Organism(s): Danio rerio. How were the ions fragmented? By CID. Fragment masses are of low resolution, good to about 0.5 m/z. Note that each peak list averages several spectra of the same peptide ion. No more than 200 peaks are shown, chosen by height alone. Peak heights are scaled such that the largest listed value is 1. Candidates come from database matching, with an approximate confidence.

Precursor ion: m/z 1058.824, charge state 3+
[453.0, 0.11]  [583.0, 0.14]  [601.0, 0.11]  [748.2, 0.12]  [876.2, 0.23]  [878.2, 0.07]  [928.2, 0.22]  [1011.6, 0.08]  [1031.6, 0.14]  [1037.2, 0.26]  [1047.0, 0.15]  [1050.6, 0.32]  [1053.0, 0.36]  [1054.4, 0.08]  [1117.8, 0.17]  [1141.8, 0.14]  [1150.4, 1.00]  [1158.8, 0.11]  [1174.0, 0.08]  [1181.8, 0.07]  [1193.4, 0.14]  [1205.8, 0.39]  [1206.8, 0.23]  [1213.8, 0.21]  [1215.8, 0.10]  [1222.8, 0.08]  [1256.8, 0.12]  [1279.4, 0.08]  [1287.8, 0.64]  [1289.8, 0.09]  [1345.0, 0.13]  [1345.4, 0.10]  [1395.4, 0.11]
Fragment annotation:
1193.4,y10
928.2,y17^2+
1150.4,y21^2+
1213.8,y22^2+
1287.8,y23^2+
601.0,b5
748.2,b6
876.2,b7
1345.4,y12-H2O
583.0,b5-H2O
1053.0,precursor-H2O^3+
Putative peptide: C(cam)PETLFQPSFIGM(ox)ESAGIHETAYNSIMK
Confidence: uncertain, 40%
Other possibilities: C(cam)PETLFQPSFIGMESAGIHETAYNSIM(ox)K - outside chance, 15%